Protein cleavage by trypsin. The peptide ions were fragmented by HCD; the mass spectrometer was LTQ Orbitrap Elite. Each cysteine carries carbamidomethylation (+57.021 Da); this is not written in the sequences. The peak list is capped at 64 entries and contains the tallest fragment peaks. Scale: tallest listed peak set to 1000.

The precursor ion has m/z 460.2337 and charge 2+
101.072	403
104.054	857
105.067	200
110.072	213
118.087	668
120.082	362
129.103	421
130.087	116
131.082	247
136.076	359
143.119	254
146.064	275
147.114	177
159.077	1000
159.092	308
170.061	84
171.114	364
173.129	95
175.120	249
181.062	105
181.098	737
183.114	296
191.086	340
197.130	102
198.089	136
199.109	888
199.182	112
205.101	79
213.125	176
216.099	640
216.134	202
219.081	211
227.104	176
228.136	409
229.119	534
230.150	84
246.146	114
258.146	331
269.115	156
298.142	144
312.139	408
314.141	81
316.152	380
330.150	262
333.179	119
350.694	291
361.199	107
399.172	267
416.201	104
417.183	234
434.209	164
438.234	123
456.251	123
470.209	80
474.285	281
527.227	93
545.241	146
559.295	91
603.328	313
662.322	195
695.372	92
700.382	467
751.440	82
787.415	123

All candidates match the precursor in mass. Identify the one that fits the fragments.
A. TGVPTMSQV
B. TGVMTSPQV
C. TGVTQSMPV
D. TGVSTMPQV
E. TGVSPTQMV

A; TGVPTMSQV. Totals of matched b and y ions: 7 for A, 5 for B, 4 for C, 5 for D and 4 for E.

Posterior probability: 0.99
Fragment ions:
b2 159.077
M immonium 104.054
y1 118.087
y2-NH3 229.119
y2-H2O 228.136
PTM-H2O internal 312.139
Q immonium 101.072
y3-NH3 316.152
b3 258.146
PTM internal 330.150
a2 131.082
PTMS internal 417.183
y6 662.322
PTMSQ internal 545.241
b5 456.251
b5-H2O 438.234
y3 333.179
y2 246.146
a3 230.150